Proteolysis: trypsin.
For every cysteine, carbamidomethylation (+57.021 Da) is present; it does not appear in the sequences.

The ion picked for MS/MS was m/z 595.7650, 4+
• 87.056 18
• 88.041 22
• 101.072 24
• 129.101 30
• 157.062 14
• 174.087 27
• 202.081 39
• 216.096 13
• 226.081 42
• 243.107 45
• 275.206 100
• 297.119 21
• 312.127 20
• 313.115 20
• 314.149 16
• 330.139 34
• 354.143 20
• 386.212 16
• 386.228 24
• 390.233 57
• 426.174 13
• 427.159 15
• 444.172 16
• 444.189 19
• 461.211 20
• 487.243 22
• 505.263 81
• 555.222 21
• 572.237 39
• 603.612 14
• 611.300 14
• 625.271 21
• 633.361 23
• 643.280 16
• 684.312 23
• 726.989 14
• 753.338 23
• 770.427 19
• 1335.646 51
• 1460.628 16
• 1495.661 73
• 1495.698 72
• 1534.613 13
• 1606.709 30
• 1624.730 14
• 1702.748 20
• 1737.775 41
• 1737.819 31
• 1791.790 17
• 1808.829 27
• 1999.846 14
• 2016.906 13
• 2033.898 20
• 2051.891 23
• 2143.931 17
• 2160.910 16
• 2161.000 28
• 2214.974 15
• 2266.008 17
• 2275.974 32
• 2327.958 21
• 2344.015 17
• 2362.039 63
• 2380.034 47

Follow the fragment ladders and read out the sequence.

The precursor ion (m/z 595.7650, charge 4+) has a neutral mass of 2379.031 Da.

y series (read from the C-terminus; start 19.018, water plus a proton):
y2 275.206: +256.188 = a gap consistent with K + K
y3 390.233: +115.027 = D
y4 505.263: +115.030 = a gap consistent with D
y5 633.361: +128.098 = K
y6 770.427: +137.066 = H
y 1335.646: +565.219 = residues left unassigned
y 1495.661: +160.015 = C(+57.02)
y 1737.775: +242.114 = a gap that fits E + L/I, or N + Q (order open)
y 1808.829: +71.054 = A
y 2266.008: +457.179 = residues left unassigned
From the final y ion to the full peptide (MH+): 114.03 = N

The b series is read from the N-terminus and starts from a proton (1.007):
b2 202.081: +201.074 = a gap that fits N + S (order open)
b3 330.139: +128.058 = Q
b4 444.189: +114.050 = N
b5 572.237: +128.048 = Q
b6 643.280: +71.043 = A

The complement of y 2266.008 lies 87.04 from b 202.081: S

Result: NSQNQA<gap 242.114>C<gap 565.219>HK<gap 115.030>D<gap 256.188>, incomplete where a mass is shown.

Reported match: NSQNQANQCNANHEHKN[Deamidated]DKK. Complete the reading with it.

242.114 = NQ (calculated 242.102)
565.219 = NANHE (calculated 565.224)
115.030 = N[Deamidated] (calculated 115.027)
256.188 = KK (calculated 256.190)
Total: 2379.037 Da calculated, 2379.031 Da from the precursor.

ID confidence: very strong
Marked peaks: a1 = 87.056, imm(D) = 88.041, imm(Q) = 101.072, y1-H2O = 129.101, a2 = 174.087, b2 = 202.081, internal QN = 243.107, y2 = 275.206, b3-H2O = 312.127, b3-NH3 = 313.115, internal NQA = 314.149, b3 = 330.139, y3 = 390.233, b4-H2O = 426.174, b4-NH3 = 427.159, b4 = 444.189, y4-H2O = 487.243, y4 = 505.263, b5-NH3 = 555.222, b5 = 572.237, y15+++ = 603.612, y10++ = 611.300, b6-H2O = 625.271, y5 = 633.361, b6 = 643.280, y17+++ = 684.312, y18+++ = 726.989, y6 = 770.427, y11 = 1335.646, y12 = 1495.661, y13-NH3 = 1606.709, y14 = 1737.775, y15-NH3 = 1791.790, y15 = 1808.829, y17-NH3 = 2033.898, y18-H2O = 2161.000, y19 = 2266.008, prec = 2380.034